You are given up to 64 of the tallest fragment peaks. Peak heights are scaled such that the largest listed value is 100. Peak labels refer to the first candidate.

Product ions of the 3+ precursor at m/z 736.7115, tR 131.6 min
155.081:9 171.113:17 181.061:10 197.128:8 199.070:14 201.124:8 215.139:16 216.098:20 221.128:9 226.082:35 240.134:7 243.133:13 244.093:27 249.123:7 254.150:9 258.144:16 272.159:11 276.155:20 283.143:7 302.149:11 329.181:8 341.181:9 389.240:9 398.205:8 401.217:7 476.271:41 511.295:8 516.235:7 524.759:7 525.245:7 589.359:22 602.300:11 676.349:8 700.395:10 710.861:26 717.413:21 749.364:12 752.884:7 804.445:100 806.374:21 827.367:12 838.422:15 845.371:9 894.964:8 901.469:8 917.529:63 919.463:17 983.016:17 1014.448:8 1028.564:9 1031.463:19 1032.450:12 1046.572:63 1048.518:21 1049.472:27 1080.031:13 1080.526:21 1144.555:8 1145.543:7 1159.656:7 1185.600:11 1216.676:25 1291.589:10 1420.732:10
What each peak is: int(GI) (171.113); int(IS) (201.124); int(IE-CO) (215.139); a2 (216.098); b2-H2O (226.082); int(IE) (243.133); b2 (244.093); y2-H2O (258.144); y2 (276.155); int(ISQ) (329.181); int(PDK) (341.181); y3 (389.240); y4 (476.271); b9-H2O++ (516.235); y5 (589.359); y6 (717.413); int(PDKNFF) (749.364); y7 (804.445); b7-H2O (827.367); b7 (845.371); y8 (917.529); y17++ (983.016); y9-H2O (1028.564); b9-H2O (1031.463); b9-NH3 (1032.450); y9 (1046.572); b9 (1049.472); y10 (1159.656); y11 (1216.676); b11 (1291.589)
Sequence: ENPDKNFFGIEISQISIEK
Assignment confidence: 0.99
Molecular formula: C99H154N24O33
Precursor mass error: +0.7 ppm
Backbone bonds with an ion: 12 of 18
Protein: tRNA (guanine-N(7)-)-methyltransferase (trmB, O66479)
Residues: 37-55
Precursor neutral mass: 2207.113 Da

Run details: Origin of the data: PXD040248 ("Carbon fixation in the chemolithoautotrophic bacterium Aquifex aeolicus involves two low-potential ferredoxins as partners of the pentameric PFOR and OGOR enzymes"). The sample was taken from Aquifex aeolicus. Sample details: strain: VF5; material: cells; medium: SME mineral medium with H2/CO2 and thiosulfate; time: late exponential phase; extract: soluble fraction. Proteins were digested with trypsin. Instrument: Q Exactive, HCD.